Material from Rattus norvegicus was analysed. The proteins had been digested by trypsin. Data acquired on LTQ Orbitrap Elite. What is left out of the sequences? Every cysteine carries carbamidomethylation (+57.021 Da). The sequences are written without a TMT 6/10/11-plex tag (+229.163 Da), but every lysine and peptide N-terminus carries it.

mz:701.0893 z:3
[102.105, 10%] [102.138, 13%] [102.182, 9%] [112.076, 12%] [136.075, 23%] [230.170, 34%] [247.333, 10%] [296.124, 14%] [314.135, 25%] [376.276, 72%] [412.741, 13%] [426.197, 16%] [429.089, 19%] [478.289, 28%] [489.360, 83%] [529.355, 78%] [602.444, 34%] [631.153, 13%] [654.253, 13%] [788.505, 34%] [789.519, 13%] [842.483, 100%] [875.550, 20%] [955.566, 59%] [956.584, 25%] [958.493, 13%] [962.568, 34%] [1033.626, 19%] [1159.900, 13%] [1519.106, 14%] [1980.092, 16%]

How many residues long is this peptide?
It contains 16 residues.

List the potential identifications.
VSIPTDLIASSGEIIK
Confidence in the match: 99%

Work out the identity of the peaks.
230.170: intact tag | 296.124: int(PTD-H2O) | 314.135: int(PTD) | 376.276: y1 | 489.360: y2 | 529.355: b3 | 602.444: y3 | 788.505: y5 | 842.483: b6 | 955.566: b7 | 962.568: y7

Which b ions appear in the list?
b3, b6 and b7.

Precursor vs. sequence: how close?
Theory gives m/z 701.0889; the error is then +0.6 ppm.

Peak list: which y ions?
y1, y2, y3, y5 and y7.

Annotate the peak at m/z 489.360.
The ion y2 gives the peak at m/z 489.360; it corresponds to the last 2 residues (IK), charge 1+.